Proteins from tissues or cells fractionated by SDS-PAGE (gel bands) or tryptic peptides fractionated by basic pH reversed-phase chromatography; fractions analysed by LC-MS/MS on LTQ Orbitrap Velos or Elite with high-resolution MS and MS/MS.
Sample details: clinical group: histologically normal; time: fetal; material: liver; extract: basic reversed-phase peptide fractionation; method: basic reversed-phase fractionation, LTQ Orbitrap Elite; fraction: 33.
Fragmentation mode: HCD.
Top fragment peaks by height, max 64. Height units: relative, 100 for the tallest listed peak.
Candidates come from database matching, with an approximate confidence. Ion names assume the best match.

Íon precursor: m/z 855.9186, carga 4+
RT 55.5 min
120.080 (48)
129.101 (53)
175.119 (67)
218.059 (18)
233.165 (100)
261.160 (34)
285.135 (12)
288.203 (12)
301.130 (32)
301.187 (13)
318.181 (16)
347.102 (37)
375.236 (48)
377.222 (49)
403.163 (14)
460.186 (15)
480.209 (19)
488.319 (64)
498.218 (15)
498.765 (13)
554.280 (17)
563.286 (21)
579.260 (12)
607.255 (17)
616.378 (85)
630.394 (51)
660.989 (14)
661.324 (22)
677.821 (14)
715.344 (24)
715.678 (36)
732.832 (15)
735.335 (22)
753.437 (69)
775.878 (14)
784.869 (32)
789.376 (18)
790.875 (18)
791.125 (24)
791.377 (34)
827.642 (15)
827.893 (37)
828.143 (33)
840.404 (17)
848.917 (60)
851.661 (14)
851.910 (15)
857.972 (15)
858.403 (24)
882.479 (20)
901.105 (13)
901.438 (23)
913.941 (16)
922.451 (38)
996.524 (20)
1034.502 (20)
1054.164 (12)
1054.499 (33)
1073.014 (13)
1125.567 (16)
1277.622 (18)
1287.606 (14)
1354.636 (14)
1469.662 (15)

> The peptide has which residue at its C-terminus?
That is arginine (R).

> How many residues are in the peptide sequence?
Residue count: 28.

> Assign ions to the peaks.
| m/z | ion |
|---|---|
| 175.119 | y1 +R |
| 288.203 | y2 +L |
| 375.236 | y3 +S |
| 488.319 | y4 +L |
| 616.378 | y5 +Q |
| 753.437 | y6 +H |
| 377.222 | y6 2+ |
| 882.479 | y7 +E |
| 996.524 | y8 +N |
| 498.765 | y8 2+ |
| 1125.567 | y9 +E |
| 563.286 | y9 2+ |
| 1354.636 | y11 +ND |
| 677.821 | y11 2+ |
| 1469.662 | y12 +D |
| 735.335 | y12 2+ |
| 784.869 | y13 2+ +V |
| 848.917 | y14 2+ +K |
| 922.451 | y15 2+ +F |
| 660.989 | y16 3+ +H |
| 715.344 | y17 3+ +Y |
| 858.403 | y21 3+ |
| 901.105 | y22 3+ +K |
| 1054.164 | y26 3+ |
| 790.875 | y26 4+ |
| 827.642 | y27 4+ +F |
| 261.160 | b2 +LF |
| 318.181 | b3 +G |
| 607.255 | b5 +C[Carbamidomethyl]E |
| 1034.502 | b9 |
| 1277.622 | b11 +KD |
| 789.376 | b13 2+ +YH |
| 554.280 | y9-H2O 2+ |
| 840.404 | y14-NH3 2+ |
| 913.941 | y15-NH3 2+ |
| 233.165 | a2 |
| 579.260 | a5 |
| 851.661 | p-NH3 4+ |
| 218.059 | int. GC[Carbamidomethyl] |
| 285.135 | int. HF |
| 301.130 | int. YH |
| 347.102 | int. GC[Carbamidomethyl]E |
| 403.163 | int. C[Carbamidomethyl]EL |
| 460.186 | int. GC[Carbamidomethyl]EL |
| 120.080 | imm F |
| 661.324 | y16 3+ isotope |
| 715.678 | y17 3+ isotope |
| 791.125 | y26 4+ isotope |
| 791.377 | y26 4+ 2nd isotope |
| 827.893 | y27 4+ isotope |
| 828.143 | y27 4+ 2nd isotope |
| 851.910 | p-NH3 4+ isotope |
| 901.438 | y22 3+ isotope |
| 1054.499 | y26 3+ isotope |

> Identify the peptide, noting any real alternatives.
LFGC[Carbamidomethyl]ELKADKDYHFKVDNDENEHQLSLR (0.99)